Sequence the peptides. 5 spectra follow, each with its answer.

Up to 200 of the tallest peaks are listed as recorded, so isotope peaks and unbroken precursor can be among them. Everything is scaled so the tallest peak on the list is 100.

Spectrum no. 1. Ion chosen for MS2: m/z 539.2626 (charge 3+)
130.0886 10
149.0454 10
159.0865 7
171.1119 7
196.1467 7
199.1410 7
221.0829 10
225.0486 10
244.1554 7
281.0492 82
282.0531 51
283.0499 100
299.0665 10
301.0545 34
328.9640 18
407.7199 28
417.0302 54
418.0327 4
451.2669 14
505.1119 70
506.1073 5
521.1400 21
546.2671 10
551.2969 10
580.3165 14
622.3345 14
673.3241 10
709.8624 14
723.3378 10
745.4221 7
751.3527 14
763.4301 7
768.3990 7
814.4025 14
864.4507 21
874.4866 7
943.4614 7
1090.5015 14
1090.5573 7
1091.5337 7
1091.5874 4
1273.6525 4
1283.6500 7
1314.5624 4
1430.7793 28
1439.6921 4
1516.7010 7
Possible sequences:
- VAMSHFEPHEYIR, probability 0.90
Modifications: none | Precursor mass error: +2.9 ppm | Matched intensity: 12%
Fragment ions:
171.1119 → b2
407.7199 → y6^2
451.2669 → y3
580.3165 → y4
673.3241 → b6
723.3378 → y11^2
943.4614 → y7
1516.7010 → y12

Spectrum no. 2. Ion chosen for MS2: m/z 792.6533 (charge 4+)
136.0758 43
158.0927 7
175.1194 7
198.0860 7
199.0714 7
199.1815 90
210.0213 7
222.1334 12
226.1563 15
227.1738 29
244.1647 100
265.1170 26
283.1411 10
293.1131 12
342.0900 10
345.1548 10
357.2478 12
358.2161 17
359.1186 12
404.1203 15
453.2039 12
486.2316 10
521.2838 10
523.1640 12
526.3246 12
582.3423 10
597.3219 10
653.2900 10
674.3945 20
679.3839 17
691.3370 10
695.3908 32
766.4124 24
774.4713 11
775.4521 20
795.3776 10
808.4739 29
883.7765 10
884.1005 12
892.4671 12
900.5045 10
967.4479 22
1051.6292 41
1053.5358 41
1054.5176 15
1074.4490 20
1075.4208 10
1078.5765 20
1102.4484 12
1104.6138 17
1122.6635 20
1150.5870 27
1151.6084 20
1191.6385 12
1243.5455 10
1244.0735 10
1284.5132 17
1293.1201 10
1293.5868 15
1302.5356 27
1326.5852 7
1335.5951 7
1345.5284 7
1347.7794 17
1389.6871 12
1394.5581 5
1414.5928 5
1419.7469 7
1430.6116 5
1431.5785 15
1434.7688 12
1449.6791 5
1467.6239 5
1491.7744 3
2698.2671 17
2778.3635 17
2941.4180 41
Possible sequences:
- IIYEDDQC[Carbamidomethyl]LAFHDISPQAPTHFLVIPK, probability 0.90
Modifications: carbamidomethylation on C8 | Precursor mass error: +1.4 ppm | Matched intensity: 42%
Fragment ions:
136.0758 → immonium Y
199.1815 → a2
226.1563 → y2-H2O
227.1738 → b2
244.1647 → y2
357.2478 → y3
359.1186 → int. DDQ
523.1640 → int. YEDD
526.3246 → y9^2
674.3945 → y12^2
695.3908 → int. PTHFLV
883.7765 → y23^3
900.5045 → y16^2
1051.6292 → y9
1122.6635 → y10
1347.7794 → y12
1389.6871 → y24^2
2778.3635 → y24
2941.4180 → y25

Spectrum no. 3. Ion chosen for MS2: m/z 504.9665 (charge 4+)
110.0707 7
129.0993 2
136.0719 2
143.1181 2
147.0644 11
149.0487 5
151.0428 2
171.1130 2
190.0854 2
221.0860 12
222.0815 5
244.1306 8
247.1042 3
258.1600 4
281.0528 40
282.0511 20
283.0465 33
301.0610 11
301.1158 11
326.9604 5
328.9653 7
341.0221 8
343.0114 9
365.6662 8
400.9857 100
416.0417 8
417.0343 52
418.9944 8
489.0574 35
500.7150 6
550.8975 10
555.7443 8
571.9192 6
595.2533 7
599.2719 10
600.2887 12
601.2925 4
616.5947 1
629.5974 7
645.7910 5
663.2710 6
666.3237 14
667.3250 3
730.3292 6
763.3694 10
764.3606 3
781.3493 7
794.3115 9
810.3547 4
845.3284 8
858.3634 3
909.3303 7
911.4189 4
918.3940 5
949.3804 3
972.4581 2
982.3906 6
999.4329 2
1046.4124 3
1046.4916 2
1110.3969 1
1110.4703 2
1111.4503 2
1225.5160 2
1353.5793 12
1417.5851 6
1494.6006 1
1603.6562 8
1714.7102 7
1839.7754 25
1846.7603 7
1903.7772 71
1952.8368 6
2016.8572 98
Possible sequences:
- IGDQWDKQHDMGHM[Oxidation]M[Oxidation]R, probability 0.95
Modifications: oxidation on M14 and oxidation on M15 | Precursor mass error: -1.6 ppm | Matched intensity: 35%
Fragment ions:
110.0707 → immonium H
143.1181 → a2
171.1130 → b2
500.7150 → p-NH3^4
599.2719 → y5-CH4SO
600.2887 → b5
601.2925 → b5 13C
663.2710 → y5
794.3115 → y6
909.3303 → y7
1046.4124 → y8
1353.5793 → y11-CH4SO
1417.5851 → y11
1603.6562 → y12
1714.7102 → y13-NH3
1839.7754 → y15-CH4SO
1846.7603 → y14
1903.7772 → y15
2016.8572 → p

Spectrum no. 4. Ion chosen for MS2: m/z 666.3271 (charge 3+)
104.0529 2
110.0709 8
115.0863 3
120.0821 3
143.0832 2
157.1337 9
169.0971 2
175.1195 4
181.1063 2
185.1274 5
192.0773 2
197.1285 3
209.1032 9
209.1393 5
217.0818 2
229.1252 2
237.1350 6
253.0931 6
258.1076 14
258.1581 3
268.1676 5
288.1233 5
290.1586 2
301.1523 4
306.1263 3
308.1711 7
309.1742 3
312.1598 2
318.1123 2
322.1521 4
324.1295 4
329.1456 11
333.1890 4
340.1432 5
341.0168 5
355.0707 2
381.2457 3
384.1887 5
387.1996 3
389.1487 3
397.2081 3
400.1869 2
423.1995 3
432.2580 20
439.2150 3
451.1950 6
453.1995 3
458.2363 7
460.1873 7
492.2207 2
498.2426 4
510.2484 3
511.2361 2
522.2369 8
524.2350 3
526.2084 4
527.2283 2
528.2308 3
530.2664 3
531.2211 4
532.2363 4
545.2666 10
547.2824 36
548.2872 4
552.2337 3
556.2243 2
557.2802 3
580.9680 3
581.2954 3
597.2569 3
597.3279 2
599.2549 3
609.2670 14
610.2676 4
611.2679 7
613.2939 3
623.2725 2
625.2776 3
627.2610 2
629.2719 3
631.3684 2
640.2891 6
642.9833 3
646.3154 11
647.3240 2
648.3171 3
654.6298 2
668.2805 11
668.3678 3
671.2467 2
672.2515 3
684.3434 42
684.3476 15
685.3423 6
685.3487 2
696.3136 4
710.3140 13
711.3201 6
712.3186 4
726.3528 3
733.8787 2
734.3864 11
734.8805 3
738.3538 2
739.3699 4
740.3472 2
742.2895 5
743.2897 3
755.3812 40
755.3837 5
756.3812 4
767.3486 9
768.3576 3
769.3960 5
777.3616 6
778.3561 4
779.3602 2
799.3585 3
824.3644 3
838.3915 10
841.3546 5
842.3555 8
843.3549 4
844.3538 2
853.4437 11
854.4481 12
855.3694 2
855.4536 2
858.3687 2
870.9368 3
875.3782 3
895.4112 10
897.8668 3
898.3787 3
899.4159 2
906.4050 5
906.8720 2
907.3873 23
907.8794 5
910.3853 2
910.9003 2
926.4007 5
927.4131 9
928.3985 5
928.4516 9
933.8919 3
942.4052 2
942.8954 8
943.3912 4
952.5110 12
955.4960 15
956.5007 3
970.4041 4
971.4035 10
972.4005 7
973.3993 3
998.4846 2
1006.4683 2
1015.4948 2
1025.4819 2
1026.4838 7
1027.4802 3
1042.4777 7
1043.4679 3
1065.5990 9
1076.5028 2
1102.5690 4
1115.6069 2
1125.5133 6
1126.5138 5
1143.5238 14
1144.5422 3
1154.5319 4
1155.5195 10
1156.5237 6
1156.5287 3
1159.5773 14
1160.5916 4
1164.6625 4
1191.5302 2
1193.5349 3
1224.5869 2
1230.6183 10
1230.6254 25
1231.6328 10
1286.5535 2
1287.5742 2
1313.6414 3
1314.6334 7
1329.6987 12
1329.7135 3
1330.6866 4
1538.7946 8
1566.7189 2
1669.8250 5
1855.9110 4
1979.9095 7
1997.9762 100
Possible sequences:
- AADAMAHVAGFTVAHDVSAR, probability 0.99
Modifications: none | Precursor mass error: +0.5 ppm | Matched intensity: 38%
Fragment ions:
104.0529 → immonium M
110.0709 → immonium H
115.0863 → a2
120.0821 → immonium F
143.0832 → b2
175.1195 → y1
229.1252 → y2-NH3
258.1076 → b3
301.1523 → a4
308.1711 → int. AHV
309.1742 → int. AHV 13C
318.1123 → int. DAM
324.1295 → int. AHD
329.1456 → b4
333.1890 → y3
340.1432 → int. MAH
389.1487 → int. ADAM
423.1995 → int. VAHD
432.2580 → y4
439.2150 → int. MAHV
460.1873 → b5
531.2211 → b6
547.2824 → y5
548.2872 → y5 13C
640.2891 → a7
648.3171 → b14-H2O^2
668.2805 → b7
684.3434 → y6
685.3423 → y6 13C
685.3487 → y6 13C
733.8787 → y14^2
738.3538 → y7-NH3
755.3812 → y7
756.3812 → y7 13C
767.3486 → b8
768.3576 → b8 13C
769.3960 → y15^2
838.3915 → b9
854.4481 → y8
855.4536 → y8 13C
895.4112 → b10
955.4960 → y9
956.5007 → y9 13C
1042.4777 → b11
1102.5690 → y10
1125.5133 → b12-H2O
1126.5138 → b12-H2O 13C
1143.5238 → b12
1159.5773 → y11
1224.5869 → b13-H2O
1230.6254 → y12
1231.6328 → y12 13C
1313.6414 → b14
1329.6987 → y13

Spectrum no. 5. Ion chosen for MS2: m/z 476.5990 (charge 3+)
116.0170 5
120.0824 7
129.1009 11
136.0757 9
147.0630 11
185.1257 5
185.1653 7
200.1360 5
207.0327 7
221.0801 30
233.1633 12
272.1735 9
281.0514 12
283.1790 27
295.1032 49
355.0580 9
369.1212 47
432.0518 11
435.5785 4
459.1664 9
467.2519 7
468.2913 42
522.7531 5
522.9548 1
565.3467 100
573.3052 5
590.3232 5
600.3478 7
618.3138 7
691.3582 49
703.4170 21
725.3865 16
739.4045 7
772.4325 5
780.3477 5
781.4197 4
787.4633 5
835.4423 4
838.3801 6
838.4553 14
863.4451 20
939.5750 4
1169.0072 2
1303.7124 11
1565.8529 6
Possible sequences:
- LKYQGLC[Carbamidomethyl]PPVPR, probability 0.90
Modifications: carbamidomethylation on C7 | Precursor mass error: -0.2 ppm | Matched intensity: 42%
Fragment ions:
136.0757 → immonium Y
272.1735 → y2
283.1790 → y5^2
468.2913 → y4
565.3467 → y5
573.3052 → b5-NH3
590.3232 → b5
703.4170 → b6
725.3865 → y6
838.4553 → y7
863.4451 → b7

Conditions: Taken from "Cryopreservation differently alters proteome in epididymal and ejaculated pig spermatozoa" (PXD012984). Biological source: Sus scrofa domesticus. Sample conditions: material: spermatozoa. Proteins were proteolysed with trypsin. Acquisition instrument: TripleTOF 5600.